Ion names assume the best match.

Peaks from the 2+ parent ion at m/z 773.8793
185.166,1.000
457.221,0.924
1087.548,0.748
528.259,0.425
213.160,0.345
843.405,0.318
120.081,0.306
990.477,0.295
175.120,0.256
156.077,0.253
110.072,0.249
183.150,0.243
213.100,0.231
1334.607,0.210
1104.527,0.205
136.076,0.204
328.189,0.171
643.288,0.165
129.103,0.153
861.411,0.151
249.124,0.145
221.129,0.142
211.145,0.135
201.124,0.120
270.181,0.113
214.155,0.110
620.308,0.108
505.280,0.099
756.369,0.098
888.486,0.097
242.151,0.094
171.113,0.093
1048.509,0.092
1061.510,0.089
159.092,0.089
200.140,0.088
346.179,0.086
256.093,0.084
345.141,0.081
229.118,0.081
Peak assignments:
110.07 → H immonium
120.08 → F immonium
156.08 → y1
171.11 → int(IG)
185.17 → a2
201.12 → int(SL)
213.10 → y2
213.16 → b2
229.12 → int(LD)
270.18 → b3
345.14 → int(GTDA)
457.22 → y4
528.26 → y5
643.29 → y6
756.37 → y7
843.41 → y8
990.48 → y9
1061.51 → y10
1334.61 → y13
Sequences that fit: {"VIGTDAFSLDAPFGH": "confident"}
Modified residues: none | Chemical formula: C71H103N17O22 | Intensity explained: 61% | Bond coverage: 11 of 14 | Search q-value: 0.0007 | From protein: Kynurenine formamidase (kynB, A0ABY3YT93) | Peptide ends: one end was not made by the enzyme

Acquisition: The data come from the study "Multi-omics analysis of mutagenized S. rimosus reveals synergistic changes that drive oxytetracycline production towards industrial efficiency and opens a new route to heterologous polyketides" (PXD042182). This sample is of Streptomyces rimosus subsp. rimosus origin. Experimental condition: material: cells. Digest: trypsin. The experiment used Q Exactive HF as its mass spectrometer. Peaks come from MaxQuant's processed lists, in which most multiply charged fragments are given as 1+.